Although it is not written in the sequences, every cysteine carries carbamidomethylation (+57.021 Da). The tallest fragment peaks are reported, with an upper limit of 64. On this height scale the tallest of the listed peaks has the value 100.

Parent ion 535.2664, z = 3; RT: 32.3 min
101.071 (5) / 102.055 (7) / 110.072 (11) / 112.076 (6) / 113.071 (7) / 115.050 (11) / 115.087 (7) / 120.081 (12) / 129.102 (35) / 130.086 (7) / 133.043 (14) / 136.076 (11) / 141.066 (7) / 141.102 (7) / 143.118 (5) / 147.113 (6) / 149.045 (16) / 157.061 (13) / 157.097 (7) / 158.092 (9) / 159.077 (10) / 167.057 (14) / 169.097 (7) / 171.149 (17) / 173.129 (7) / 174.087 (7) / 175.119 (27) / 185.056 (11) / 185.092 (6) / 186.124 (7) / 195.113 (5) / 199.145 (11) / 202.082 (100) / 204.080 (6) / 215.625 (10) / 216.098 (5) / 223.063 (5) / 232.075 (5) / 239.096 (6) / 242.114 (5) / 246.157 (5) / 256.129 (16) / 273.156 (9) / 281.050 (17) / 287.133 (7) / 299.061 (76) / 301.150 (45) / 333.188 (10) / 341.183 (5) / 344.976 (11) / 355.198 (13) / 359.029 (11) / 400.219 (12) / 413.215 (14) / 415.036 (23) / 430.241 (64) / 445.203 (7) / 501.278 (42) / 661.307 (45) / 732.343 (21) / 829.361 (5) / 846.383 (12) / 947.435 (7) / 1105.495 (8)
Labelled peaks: y1+ 175.119 | y2+ 246.157 | y3+ 333.188 | y4+ 430.241 | y4++ 215.625 | y5+ 501.278 | y6+ 661.307 | y7+ 732.343 | y8+ 846.383 | y9+ 947.435 | y11+ 1105.495 | b2+ 202.082 | b3+ 301.150 | b4+ 400.219 | y1-NH3+ 158.092 | y4-NH3+ 413.215 | y8-NH3+ 829.361 | b2-NH3+ 185.056 | a2+ 174.087 | a3+ 273.156 | int. VG-CO 129.102 | int. GT-H2O 141.066 | int. AP-CO 141.102 | int. VG 157.097 | int. GT 159.077 | int. AP 169.097 | int. VV-CO 171.149 | int. PS 185.092 | int. VV 199.145 | int. AC-CO 204.080 | int. TN 216.098 | int. AC 232.075 | int. APS 256.129 | int. TNA 287.133 | immonium C(cam) 133.043
Best hit: SNVVVGTTNACAPSAR (confidence 0.99)
Formula: C64H110N22O24S
Observed mass: 1602.777 Da
Order not shown by the fragments: S1-N2, G6-T7

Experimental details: The sample was prepared from Homo sapiens. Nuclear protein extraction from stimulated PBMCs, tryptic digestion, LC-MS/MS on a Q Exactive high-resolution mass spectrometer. Recorded for this sample: material: peripheral blood mononuclear cells; treatment: inflammatory stimulation; extract: nuclear proteins; method: Q Exactive LC-MS/MS. Fragmentation was done with HCD.